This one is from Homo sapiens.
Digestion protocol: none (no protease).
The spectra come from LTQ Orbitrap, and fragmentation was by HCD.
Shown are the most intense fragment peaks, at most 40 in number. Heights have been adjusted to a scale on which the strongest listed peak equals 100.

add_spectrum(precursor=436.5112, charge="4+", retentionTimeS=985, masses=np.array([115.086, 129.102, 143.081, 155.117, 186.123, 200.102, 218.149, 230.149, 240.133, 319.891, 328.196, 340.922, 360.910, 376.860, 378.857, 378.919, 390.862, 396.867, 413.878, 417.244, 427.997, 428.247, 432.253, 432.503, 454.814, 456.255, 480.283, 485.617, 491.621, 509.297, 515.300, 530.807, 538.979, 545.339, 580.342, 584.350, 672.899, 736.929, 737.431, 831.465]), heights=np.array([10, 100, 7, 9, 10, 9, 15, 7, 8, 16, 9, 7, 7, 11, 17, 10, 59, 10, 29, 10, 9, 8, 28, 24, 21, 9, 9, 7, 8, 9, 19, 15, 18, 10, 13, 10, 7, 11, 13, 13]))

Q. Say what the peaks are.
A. y2 = 218.149 | y4 = 417.244 | y5 = 545.339 | y8 = 831.465 | y9 2+ = 480.283 | y10 2+ = 530.807 | y11 2+ = 580.342 | y13 2+ = 672.899 | y15 2+ = 736.929 | y15 3+ = 491.621 | y16 3+ = 515.300 | y17 3+ = 538.979 | b4 = 328.196 | b6 = 456.255 | b7 = 584.350 | b16 3+ = 509.297 | prec-NH3 4+ = 432.253 | internal AAG = 200.102 | prec-NH3 4+ M+1 = 432.503 | y15 2+ M+1 = 737.431

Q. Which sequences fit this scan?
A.
1. KAAGAGKVTKSAQKAQKA (99%)

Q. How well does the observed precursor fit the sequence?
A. Theoretical m/z 436.5113; mass error -0.3 ppm.

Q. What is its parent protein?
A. Elongation factor 1-alpha 1 (EEF1A1, P68104), residues 444 to 461 (other genes whose proteins hold it: 1).

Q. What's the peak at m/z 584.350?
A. m/z 584.350 corresponds to b7, i.e. the first 7 residues (KAAGAGK), charge 1+.

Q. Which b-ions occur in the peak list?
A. b4, b6, b7 and b16.